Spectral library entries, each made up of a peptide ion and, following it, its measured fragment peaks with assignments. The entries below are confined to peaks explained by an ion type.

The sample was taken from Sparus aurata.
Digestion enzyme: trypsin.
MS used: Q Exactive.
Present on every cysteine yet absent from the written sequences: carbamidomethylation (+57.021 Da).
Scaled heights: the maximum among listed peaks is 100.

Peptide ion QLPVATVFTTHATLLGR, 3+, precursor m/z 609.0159
214.15,100 = a_2+
175.12,64 = y_1+
1116.61,60 = y_10+
969.54,44 = y_9+
559.36,42 = y_5+
268.16,40 = int PVA
694.39,40 = y_13++
242.15,35 = b_2+
767.45,34 = y_7+
558.81,32 = y_10++
630.39,28 = y_6+
224.14,25 = b_2-H2O+
868.50,20 = y_8+
369.21,18 = int PVAT
1387.77,17 = y_13+
Confidence in the match: secure

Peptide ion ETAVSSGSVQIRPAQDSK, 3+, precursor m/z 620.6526
730.37,100 = y_14++
129.10,73 = y_1-H2O+
234.14,53 = y_2+
686.86,47 = y_13++
147.11,39 = y_1+
213.09,36 = b_2-H2O+
284.12,34 = b_3-H2O+
130.09,33 = y_1-NH3+
643.34,28 = y_12++
815.43,24 = y_16++
143.12,23 = int AV-CO
302.13,19 = b_3+
203.10,19 = a_2+
914.50,19 = y_8+
1042.56,18 = y_9+
779.91,18 = y_15++
801.42,17 = y_7+
645.32,16 = y_6+
187.11,14 = int VS
231.10,14 = b_2+
171.11,13 = int AV
721.37,12 = y_14-H2O++
1025.54,9 = y_9-NH3+
383.19,8 = b_4-H2O+
173.09,8 = int TA
Confidence in the match: secure